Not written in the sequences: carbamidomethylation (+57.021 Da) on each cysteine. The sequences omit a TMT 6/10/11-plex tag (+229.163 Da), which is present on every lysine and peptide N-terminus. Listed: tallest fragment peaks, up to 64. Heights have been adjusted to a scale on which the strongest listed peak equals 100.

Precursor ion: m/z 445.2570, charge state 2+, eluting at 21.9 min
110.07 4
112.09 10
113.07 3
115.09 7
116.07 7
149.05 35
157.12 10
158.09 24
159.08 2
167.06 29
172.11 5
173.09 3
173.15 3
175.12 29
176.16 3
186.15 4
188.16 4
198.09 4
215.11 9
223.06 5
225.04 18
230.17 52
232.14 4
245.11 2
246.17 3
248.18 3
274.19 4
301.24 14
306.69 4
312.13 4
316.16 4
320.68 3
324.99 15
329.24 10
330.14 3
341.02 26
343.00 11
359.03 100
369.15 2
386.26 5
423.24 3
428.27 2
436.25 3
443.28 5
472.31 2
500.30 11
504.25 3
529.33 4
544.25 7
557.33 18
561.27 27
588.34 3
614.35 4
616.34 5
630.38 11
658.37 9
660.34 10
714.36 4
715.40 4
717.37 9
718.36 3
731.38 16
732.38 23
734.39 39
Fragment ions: 175.12 (y1); 232.14 (y2); 504.25 (y6); 561.27 (y7); 329.24 (b1); 386.26 (b2); 443.28 (b3); 500.30 (b4); 557.33 (b5); 658.37 (b6); 715.40 (b7); 158.09 (y1-NH3); 215.11 (y2-NH3); 316.16 (y3-NH3); 544.25 (y7-NH3); 301.24 (a1); 472.31 (a4); 529.33 (a5); 630.38 (a6); 436.25 (precursor-H2O^2+); 112.09 (imm. R-NH3); 230.17 (tag ion)
Suggested sequence: VGGGGTGR
Posterior probability: 0.99
Runners-up: none found
Theoretical neutral mass: 888.4980 Da; Mass error: +1.6 ppm; Bonds covered: 7 of 7

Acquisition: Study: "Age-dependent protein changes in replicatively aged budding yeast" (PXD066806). The sample is from Saccharomyces cerevisiae. Sample details: strain: BY4743 (diploid); material: isolated nuclei. Digestion enzyme: trypsin. Source instrument: Q Exactive.